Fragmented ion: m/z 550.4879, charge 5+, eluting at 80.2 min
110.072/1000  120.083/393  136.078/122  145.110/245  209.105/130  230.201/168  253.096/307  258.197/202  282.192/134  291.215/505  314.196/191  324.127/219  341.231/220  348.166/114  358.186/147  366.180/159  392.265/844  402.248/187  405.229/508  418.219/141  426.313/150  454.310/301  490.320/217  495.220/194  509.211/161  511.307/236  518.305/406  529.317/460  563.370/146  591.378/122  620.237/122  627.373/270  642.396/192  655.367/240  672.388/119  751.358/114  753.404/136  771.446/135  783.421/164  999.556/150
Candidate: [iTRAQ4plex]-IM[Oxidation]LHQPSGGFQGQAHDIEIHTK[iTRAQ4plex] [almost certain]
Molecular formula: C115[13C]6H190N34[15N]2O35S
Monoisotopic mass: 2747.4057 Da
Error: -0.9 ppm
Matched intensity: 73%
Bond coverage: 11 of 21
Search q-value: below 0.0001
Protein's organism: Acidithiobacillus ferrooxidans
Precursor neutral mass: 2747.403 Da
Residues whose order the peaks leave open: P6-H15, D16-I17
Fragment annotation: {"110.072": "imm. H", "120.083": "imm. F", "145.110": "intact tag", "230.201": "a1", "258.197": "b1", "291.215": "y1", "324.127": "internal AHD", "341.231": "b2-CH4SO", "392.265": "y2", "405.229": "b2", "454.310": "b3-CH4SO", "490.320": "a3", "495.220": "internal HDIE", "511.307": "y3-H2O", "518.305": "b3", "529.317": "y3", "627.373": "a4", "642.396": "y4", "655.367": "b4", "771.446": "y5", "783.421": "b5", "999.556": "y7"}

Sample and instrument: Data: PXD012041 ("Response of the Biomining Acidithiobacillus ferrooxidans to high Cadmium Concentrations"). Origin (species): Acidithiobacillus ferrooxidans ATCC 53993. The sample: strain: ATCC 53993; material: cells; itraq mix: control (114), adapted to 100 mM CdSO4 (115), 60 min shock in 75 mM CdSO4 (116). Digested with trypsin. Measured on TripleTOF 5600.